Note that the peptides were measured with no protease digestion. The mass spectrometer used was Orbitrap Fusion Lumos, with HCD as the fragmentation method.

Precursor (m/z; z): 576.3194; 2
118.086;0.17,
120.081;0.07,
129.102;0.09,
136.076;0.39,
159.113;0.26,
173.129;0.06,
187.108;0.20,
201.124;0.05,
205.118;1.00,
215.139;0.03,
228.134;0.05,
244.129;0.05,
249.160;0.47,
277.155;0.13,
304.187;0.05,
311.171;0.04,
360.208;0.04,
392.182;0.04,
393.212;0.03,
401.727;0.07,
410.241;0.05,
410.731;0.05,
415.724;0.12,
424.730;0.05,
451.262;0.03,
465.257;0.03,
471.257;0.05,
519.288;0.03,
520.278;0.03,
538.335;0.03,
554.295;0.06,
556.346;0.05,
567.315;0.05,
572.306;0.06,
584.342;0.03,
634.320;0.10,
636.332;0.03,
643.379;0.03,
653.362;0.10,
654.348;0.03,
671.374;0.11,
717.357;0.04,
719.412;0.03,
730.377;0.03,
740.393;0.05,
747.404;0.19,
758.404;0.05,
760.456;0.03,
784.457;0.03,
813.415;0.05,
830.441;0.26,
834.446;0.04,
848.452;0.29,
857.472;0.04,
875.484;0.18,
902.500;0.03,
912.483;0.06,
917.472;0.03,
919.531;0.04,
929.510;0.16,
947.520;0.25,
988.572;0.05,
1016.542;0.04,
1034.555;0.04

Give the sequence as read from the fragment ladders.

The precursor, m/z 576.3194 with charge state 2+, has neutral mass 1150.624 Da.

Reading from the C-terminal end, the y series starts at water plus a proton (19.018):
y1 118.086: +99.068 = V
y2 205.118: +87.032 = S
y3 304.187: +99.069 = V
y(n) 760.456: +456.269 = an open gap
y(n) 875.484: +115.028 = D
y(n) 988.572: +113.088 = L/I
The gap from the last y ion to the whole peptide (MH+) is 163.06, which corresponds to Y

b ladder, read from the N-terminal end, beginning with a proton (1.007):
b2 277.155: +276.148 = a mass that would fit L/I + Y
b3 392.182: +115.027 = D
b4 520.278: +128.096 = K
b5 634.320: +114.042 = N
b6 747.404: +113.084 = L/I
b7 848.452: +101.048 = T
b8 947.520: +99.068 = V
b9 1034.555: +87.035 = S
Taking water and the last b ion from MH+ leaves 99.07 = V

Matched to YLDKNLTVSV, 1150.623 Da calc. Telling L from I takes more than these masses.

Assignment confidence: 0.99
Assigned peaks: {"y2": 205.118, "a2": 249.160, "imm(Y)": 136.076, "b7": 848.452, "b7-H2O": 830.441, "b8": 947.520, "y2-H2O": 187.108, "b6": 747.404, "y8": 875.484, "y1": 118.086, "b8-H2O": 929.510, "b2": 277.155, "b7-H2O^2": 415.724, "b5": 634.320, "internal-TV-CO": 173.129, "internal-TV": 201.124, "internal-DK": 244.129, "b7^2": 424.730, "y3": 304.187, "internal-LDKN": 471.257, "y9": 988.572, "p-H2O^2": 567.315, "internal-NL": 228.134, "b3": 392.182, "b9-H2O": 1016.542, "y8-H2O": 857.472, "b9": 1034.555, "a8": 919.531, "b8-H2O^2": 465.257, "b6-NH3": 730.377, "a6": 719.412, "y7": 760.456, "internal-LT": 215.139, "b4": 520.278}